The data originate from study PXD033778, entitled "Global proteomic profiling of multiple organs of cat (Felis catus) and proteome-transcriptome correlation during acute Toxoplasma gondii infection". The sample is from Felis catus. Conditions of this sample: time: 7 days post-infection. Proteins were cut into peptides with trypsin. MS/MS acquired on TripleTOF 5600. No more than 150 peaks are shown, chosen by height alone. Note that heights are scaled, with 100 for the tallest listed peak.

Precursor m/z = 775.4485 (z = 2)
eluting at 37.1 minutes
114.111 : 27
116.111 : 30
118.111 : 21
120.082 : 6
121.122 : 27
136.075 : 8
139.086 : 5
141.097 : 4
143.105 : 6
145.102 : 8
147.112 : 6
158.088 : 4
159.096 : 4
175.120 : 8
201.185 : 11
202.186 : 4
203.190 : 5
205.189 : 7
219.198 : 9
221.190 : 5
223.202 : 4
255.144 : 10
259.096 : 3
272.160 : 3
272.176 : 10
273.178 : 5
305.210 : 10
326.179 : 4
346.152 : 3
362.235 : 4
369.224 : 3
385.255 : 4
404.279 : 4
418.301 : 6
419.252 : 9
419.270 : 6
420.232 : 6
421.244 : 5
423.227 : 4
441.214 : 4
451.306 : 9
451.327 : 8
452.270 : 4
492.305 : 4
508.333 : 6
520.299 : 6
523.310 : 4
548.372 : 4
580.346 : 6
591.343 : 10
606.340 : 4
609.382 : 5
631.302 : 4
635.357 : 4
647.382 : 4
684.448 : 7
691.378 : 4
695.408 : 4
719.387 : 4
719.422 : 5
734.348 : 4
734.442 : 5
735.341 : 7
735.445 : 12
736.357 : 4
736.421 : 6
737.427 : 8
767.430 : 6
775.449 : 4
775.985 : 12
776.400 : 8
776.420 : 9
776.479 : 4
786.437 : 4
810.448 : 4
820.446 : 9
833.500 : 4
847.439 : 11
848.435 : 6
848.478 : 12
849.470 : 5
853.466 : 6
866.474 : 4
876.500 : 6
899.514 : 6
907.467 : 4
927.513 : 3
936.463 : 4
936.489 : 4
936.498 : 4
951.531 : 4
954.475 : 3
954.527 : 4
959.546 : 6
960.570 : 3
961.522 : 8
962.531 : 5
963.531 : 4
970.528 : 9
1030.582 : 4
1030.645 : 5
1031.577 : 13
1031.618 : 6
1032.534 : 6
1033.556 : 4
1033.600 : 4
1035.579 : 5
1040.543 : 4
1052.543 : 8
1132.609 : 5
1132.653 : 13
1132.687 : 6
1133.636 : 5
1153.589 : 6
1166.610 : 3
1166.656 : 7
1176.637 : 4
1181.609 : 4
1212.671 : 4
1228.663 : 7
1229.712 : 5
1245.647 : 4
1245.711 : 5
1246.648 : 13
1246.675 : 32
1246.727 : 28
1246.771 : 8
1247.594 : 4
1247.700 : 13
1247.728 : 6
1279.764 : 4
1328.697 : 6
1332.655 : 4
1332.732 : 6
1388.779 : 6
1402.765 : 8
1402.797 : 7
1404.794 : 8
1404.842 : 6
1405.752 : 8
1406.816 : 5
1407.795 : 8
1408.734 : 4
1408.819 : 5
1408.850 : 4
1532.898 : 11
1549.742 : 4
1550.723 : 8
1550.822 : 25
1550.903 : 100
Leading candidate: [iTRAQ8plex]-NTAQFSVLLPR
Probability correct: 90%
Mods: an iTRAQ 8-plex tag on the N-terminus; Elemental formula: C63[13C]7H116N19[15N]O19; Monoisotopic mass: 1548.8931 Da; Bonds covered: 8 of 10; Protein's organism: Felis catus; Order taken from the database: S6-L8
Peak identities: {"175.12": "y1", "272.18": "y2", "385.26": "y3", "684.45": "y6", "419.25": "b1", "520.30": "b2", "591.34": "b3", "719.39": "b4", "866.47": "b5", "255.14": "y2-NH3", "936.46": "b6-NH3", "492.31": "a2", "114.11": "tag reporter", "116.11": "tag reporter", "118.11": "tag reporter", "121.12": "tag reporter"}